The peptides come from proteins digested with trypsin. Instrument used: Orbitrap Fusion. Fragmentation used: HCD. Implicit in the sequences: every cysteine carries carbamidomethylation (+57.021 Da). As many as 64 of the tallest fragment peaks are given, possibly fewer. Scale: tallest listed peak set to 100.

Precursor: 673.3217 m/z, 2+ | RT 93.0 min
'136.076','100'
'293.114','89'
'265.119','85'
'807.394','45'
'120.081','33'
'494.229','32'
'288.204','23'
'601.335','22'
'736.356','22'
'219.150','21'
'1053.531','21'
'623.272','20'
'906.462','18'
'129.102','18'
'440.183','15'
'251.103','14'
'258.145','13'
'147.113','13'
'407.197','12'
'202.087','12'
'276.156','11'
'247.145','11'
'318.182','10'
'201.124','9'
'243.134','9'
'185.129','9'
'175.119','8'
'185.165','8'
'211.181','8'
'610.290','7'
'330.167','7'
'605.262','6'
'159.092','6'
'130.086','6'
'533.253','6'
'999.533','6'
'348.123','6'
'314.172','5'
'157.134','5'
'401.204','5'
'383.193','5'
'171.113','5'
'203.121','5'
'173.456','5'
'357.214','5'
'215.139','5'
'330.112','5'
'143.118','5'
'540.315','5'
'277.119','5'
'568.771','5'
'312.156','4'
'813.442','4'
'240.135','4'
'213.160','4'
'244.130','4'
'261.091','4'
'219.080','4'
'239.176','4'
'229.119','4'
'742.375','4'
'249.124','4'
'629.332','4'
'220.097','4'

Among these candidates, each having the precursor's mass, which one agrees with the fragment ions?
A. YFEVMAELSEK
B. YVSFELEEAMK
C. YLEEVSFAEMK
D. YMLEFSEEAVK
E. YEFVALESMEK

Candidate E.

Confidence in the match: 99%
Labelled peaks: [(120.081, "imm(F)"), (129.102, "y1-H2O"), (130.086, "y1-NH3"), (136.076, "imm(Y)"), (143.118, "int. VA-CO"), (147.113, "y1"), (157.134, "int. AL-CO"), (171.113, "int. VA"), (185.129, "int. AL"), (215.139, "int. LE-CO"), (219.080, "int. SM"), (219.150, "int. FV-CO"), (243.134, "int. LE"), (247.145, "int. FV"), (249.124, "int. EF-CO"), (258.145, "y2-H2O"), (261.091, "int. ME"), (265.119, "a2"), (276.156, "y2"), (277.119, "int. EF"), (293.114, "b2"), (312.156, "int. LES-H2O"), (314.172, "int. ALE"), (318.182, "int. FVA"), (330.112, "int. ESM-H2O"), (330.167, "int. LES"), (348.123, "int. ESM"), (401.204, "int. ALES"), (407.197, "y3"), (440.183, "b3"), (494.229, "y4"), (605.262, "y5-H2O"), (610.290, "b5"), (623.272, "y5"), (736.356, "y6"), (807.394, "y7"), (906.462, "y8"), (1053.531, "y9")]